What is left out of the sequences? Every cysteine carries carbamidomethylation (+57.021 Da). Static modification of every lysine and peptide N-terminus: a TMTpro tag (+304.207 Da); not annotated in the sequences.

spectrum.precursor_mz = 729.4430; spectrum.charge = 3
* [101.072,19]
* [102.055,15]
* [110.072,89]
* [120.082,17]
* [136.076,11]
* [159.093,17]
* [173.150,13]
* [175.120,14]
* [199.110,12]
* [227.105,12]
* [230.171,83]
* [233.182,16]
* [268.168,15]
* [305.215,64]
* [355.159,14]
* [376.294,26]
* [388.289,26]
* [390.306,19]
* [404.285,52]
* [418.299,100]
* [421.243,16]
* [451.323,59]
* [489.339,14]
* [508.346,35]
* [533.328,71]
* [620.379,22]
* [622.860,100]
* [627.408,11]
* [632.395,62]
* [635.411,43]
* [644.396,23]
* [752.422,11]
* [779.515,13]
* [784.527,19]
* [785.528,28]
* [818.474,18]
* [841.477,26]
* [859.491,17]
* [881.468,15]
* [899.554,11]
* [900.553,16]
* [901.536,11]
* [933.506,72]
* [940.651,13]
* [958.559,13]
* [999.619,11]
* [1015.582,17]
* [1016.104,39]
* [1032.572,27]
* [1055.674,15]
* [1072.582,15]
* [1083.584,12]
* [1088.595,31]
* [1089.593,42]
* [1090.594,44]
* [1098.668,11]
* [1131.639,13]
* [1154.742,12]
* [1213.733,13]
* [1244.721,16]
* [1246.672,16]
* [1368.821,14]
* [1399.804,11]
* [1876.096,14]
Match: VEVWDVVDKGK [high, 99%]
PTMs: only the fixed ones
Molecular formula: C82[13C]21H167N17[15N]6O27
Explained intensity: 36%
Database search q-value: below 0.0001
Source protein: Rab-like protein 6 (Rabl6, Q5U3K5)
Location: 96-106
Residues whose order the peaks leave open: none
Peak annotations:
m/z 451.323: y1 +K
m/z 508.346: y2 +G
m/z 940.651: y3 +K
m/z 1055.674: y4 +D
m/z 1154.742: y5 +V
m/z 627.408: y6(2+) +V
m/z 1368.821: y7 +D
m/z 404.285: b1 +V
m/z 533.328: b2 +E
m/z 632.395: b3 +V
m/z 818.474: b4 +W
m/z 933.506: b5 +D
m/z 1032.572: b6 +V
m/z 1131.639: b7 +V
m/z 1246.672: b8 +D
m/z 859.491: b10-18(2+)
m/z 376.294: a1
m/z 102.055: imm. E
m/z 159.093: imm. W
m/z 305.215: tag ion

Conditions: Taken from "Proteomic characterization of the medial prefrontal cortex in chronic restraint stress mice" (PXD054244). The sample was sourced from Mus musculus. The peptides result from digestion with trypsin. Note that the instrument was Orbitrap Fusion Lumos.